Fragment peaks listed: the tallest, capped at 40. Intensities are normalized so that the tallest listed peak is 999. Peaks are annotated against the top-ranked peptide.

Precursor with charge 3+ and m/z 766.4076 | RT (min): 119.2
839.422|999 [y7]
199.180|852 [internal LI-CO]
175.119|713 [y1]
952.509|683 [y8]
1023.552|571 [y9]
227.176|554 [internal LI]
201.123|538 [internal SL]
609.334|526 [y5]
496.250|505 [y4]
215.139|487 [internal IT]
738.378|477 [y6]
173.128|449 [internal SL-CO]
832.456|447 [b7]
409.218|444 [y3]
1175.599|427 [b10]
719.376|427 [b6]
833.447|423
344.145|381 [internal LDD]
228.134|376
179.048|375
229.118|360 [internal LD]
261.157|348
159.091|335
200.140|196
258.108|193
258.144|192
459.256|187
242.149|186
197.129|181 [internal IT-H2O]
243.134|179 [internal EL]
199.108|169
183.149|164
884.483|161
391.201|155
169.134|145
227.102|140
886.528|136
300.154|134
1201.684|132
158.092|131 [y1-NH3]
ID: [+57.0215]-AKDFSLILDDVAITELSFSR
How sure: about even, 45%
Also possible: AKD[+57.0215]FSLILDDVAITELSFSR, less likely, 5%
The peaks do not settle the modification site.
Observed mass: 2296.201 Da

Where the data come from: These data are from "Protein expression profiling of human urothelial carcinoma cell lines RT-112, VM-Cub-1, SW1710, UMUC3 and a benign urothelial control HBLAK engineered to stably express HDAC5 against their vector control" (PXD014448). The analysed material came from Homo sapiens. Experimental condition: strain: UM-UC-3; material: cultured cells; genotype: HDAC5 overexpression (lentiviral); health: urothelial carcinoma; medium: DMEM GlutaMAX with 10% fetal calf serum. Enzyme used for proteolysis: trypsin. Fragmentation by HCD; spectra measured on Q Exactive.